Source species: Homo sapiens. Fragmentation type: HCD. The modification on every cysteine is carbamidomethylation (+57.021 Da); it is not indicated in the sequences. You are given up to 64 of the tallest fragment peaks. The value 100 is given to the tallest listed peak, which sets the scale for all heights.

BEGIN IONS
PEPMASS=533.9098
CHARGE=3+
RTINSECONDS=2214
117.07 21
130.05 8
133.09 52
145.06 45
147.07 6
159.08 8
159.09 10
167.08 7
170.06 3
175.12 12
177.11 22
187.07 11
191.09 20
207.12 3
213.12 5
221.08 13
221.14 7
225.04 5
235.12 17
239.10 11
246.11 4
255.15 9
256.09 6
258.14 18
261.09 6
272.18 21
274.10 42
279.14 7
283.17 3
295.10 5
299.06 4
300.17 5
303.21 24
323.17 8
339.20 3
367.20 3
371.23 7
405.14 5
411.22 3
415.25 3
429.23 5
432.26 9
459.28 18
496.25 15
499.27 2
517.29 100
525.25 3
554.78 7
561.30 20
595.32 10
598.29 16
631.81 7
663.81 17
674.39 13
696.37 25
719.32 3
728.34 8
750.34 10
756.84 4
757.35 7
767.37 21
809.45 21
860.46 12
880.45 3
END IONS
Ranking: {"SGEMSTM(ox)WLEEKR": "99%"}
PTMs: oxidation on M7
Calculated mass: 1598.7069 Da
Precursor mass error: +0.4 ppm
From protein: Zinc finger protein 18 (ZNF18, P17022)
Observed mass: 1598.708 Da
Residues the ladder does not order: T6-M7
Matched peaks: b2 at 145.06, b3 at 274.10, y2 at 303.21, a2 at 117.07, y4 at 561.30, y10++ at 663.81, y9++ at 598.29, y5 at 674.39, y6 at 860.46, y1 at 175.12, imm. W at 159.09, y3 at 432.26, y11++ at 728.34, y8++ at 554.78, y12++ M+1 at 757.35, y10-CH4SO++ at 631.81, b3-H2O at 256.09, b4 at 405.14, a3 at 246.11, y12++ at 756.84, y11-H2O++ at 719.32